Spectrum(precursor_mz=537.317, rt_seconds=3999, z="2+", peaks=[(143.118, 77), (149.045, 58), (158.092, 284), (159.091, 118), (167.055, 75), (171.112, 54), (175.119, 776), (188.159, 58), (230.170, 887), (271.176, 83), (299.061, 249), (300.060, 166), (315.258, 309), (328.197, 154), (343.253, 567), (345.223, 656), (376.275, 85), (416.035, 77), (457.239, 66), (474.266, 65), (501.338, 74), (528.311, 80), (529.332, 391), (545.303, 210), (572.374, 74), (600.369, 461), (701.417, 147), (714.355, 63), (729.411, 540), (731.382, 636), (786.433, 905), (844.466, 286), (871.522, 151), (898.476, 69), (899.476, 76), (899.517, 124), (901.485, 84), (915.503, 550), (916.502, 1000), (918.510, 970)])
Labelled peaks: b5 = 786.433, cleaved tag = 230.170, y1 = 175.119, y3 = 345.223, y6 = 731.382, b1 = 343.253, b4 = 729.411, b3 = 600.369, b2 = 529.332, a1 = 315.258, y1-NH3 = 158.092, y5 = 545.303, y3-NH3 = 328.197, a6 = 871.522, a4 = 701.417, b6 = 899.517, Imm-W = 159.091, y2-NH3 = 271.176, precursor-H2O++ = 528.311, internal-GL-CO = 143.118, a2 = 501.338, a3 = 572.374, y4-NH3 = 457.239, y4 = 474.266, y6-NH3 = 714.355, internal-GL = 171.112
Putative IDs:
- [+229.1629]-LWAEGLR [firm]
Calculated monoisotopic mass: 1072.6232 Da; Cleavages seen: 6 of 6

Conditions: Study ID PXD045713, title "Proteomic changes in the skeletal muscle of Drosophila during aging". The material is from Drosophila melanogaster. Sample conditions: run type: fraction series; strain: w1118; material: thorax (skeletal muscle), male; mixed conditions: age 1 week and 8 weeks; fraction: 5. Digestion enzyme: trypsin. The mass spectrometer used was Orbitrap Fusion, with HCD as the fragmentation method.